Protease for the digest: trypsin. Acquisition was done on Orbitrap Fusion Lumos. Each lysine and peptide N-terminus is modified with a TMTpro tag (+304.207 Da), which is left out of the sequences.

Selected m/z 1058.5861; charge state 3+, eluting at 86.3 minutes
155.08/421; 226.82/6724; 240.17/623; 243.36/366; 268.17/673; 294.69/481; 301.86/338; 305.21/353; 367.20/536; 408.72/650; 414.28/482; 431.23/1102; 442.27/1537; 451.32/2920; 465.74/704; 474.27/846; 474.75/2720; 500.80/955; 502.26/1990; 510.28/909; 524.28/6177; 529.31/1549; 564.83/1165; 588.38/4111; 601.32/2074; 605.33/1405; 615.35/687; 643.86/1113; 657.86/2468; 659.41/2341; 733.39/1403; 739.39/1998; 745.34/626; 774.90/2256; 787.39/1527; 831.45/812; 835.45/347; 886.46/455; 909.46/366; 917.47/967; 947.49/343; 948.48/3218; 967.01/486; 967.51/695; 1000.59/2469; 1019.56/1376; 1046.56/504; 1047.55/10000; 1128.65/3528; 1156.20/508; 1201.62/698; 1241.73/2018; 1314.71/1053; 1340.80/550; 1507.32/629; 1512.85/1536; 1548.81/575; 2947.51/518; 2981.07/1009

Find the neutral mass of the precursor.
M = (m/z − 1.00728) × 3 = 3172.736 Da.

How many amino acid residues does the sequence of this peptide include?
24 residues.

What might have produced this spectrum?
HYQTNVPGIYAIGDVIAGPMLAHK
Est. probability: 0.99

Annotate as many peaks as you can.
{"PG internal": 155.08, "PGI internal": 268.17, "y2++": 294.69, "intact tag": 305.21, "b3++": 367.20, "b4-H2O++": 408.72, "a1": 414.28, "PGIY internal": 431.23, "b1": 442.27, "y1": 451.32, "b5-H2O++": 465.74, "b5++": 474.75, "y6++": 500.80, "PGIYA internal": 502.26, "b6++": 524.28, "y7++": 529.31, "y8++": 564.83, "y2": 588.38, "b8++": 601.32, "b2": 605.33, "PGIYAI internal": 615.35, "b9++": 657.86, "y3": 659.41, "b3": 733.39, "b10++": 739.39, "b11++": 774.90, "b12++": 831.45, "b14++": 917.47, "b5": 948.48, "b15++": 967.01, "b15++ 13C": 967.51, "y6": 1000.59, "a6": 1019.56, "b6": 1047.55, "y8": 1128.65, "b8": 1201.62, "y9": 1241.73, "b9": 1314.71, "y10": 1340.80, "y12": 1512.85, "b11": 1548.81}

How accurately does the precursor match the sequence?
Since the calculated m/z is 1058.5857, the error works out to +0.4 ppm.

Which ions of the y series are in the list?
y1, y2, y3, y6, y7, y8, y9, y10 and y12.

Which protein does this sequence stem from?
Dihydrolipoyl dehydrogenase (lpdA, Q6MJP0), residues 303 to 326.

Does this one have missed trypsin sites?
There are none.